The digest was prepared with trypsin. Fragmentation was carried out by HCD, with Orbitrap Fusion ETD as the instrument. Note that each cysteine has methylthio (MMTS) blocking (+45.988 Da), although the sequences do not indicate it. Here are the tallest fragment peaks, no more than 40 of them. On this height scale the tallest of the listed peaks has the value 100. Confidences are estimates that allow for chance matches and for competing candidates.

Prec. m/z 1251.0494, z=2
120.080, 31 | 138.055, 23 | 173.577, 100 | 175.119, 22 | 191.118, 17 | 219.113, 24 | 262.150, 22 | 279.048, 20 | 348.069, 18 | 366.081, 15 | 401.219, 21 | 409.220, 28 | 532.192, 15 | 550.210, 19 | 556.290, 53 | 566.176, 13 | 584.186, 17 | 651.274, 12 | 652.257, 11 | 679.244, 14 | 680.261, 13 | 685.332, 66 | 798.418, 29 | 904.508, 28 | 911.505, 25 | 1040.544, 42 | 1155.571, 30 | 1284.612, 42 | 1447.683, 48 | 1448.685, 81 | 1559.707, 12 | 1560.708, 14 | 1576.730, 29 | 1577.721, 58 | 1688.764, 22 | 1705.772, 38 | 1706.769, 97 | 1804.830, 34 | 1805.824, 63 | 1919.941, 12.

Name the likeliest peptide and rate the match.
FACESIVEEYEDELIEFFSR, 0.99

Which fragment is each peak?
| m/z | ion |
|---|---|
| 120.080 | imm(F) |
| 175.119 | y1+ |
| 191.118 | a2+ |
| 219.113 | b2+ |
| 262.150 | y2+ |
| 279.048 | internal CE |
| 348.069 | internal CES-H2O |
| 366.081 | internal CES |
| 409.220 | y3+ |
| 556.290 | y4+ |
| 566.176 | b5-H2O+ |
| 584.186 | b5+ |
| 685.332 | y5+ |
| 798.418 | y6+ |
| 911.505 | y7+ |
| 1040.544 | y8+ |
| 1155.571 | y9+ |
| 1284.612 | y10+ |
| 1447.683 | y11+ |
| 1448.685 | y11+ M+1 |
| 1559.707 | y12-NH3+ |
| 1560.708 | y12-NH3+ M+1 |
| 1576.730 | y12+ |
| 1705.772 | y13+ |
| 1804.830 | y14+ |
| 1805.824 | y14+ M+1 |

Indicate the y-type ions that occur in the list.
y1, y2, y3, y4, y5, y6, y7, y8, y9, y10, y11, y12, y13 and y14.

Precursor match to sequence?
+1.1 ppm, based on a calculated m/z of 1251.0480.

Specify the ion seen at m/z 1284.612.
Peak m/z 1284.612 -> y10+: the last 10 residues (EDELIEFFSR), charge 1+.